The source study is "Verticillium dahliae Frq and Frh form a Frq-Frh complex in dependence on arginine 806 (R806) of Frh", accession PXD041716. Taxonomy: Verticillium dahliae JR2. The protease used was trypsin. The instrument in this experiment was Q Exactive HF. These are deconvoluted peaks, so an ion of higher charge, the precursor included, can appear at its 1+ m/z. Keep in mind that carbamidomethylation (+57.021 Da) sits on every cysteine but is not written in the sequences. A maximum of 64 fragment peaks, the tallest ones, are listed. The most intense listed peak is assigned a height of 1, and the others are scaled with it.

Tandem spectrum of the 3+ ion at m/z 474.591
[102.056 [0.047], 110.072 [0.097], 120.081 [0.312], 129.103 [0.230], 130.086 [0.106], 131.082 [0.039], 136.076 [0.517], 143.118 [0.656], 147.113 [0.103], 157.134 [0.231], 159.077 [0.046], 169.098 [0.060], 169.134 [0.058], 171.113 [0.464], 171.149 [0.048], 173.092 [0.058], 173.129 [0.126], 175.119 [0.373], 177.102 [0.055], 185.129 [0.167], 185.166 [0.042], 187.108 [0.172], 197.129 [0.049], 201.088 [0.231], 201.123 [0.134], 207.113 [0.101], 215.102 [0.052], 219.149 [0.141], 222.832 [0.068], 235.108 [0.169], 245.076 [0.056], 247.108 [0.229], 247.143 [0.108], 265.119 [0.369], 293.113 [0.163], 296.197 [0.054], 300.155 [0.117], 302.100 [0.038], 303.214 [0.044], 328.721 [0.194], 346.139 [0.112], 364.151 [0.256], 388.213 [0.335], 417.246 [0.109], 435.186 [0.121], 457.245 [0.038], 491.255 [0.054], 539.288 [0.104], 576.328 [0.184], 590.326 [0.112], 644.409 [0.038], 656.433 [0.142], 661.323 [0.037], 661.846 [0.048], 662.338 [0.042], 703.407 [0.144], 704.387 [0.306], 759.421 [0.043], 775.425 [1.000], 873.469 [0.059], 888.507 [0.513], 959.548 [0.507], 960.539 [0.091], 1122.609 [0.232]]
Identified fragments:
102.056 imm. E
136.076 imm. Y
143.118 a2
157.134 internal AI-CO
171.113 b2
173.092 internal AE-CO
175.119 y1
185.129 internal AI
201.088 internal AE
207.113 internal YA-CO
235.108 internal YA
265.119 internal EY-CO
293.113 internal EY
300.155 b3
303.214 y2
346.139 internal AEY-H2O
364.151 internal AEY
388.213 y6²⁺
435.186 internal AEYA
576.328 y4
661.846 y11²⁺
704.387 y5
775.425 y6
888.507 y7
959.548 y8
1122.609 y9
ID: VAEYAIAQCLKR
Posterior probability: 0.99
Theoretical neutral mass: 1420.7497 Da; Explained intensity: 67%; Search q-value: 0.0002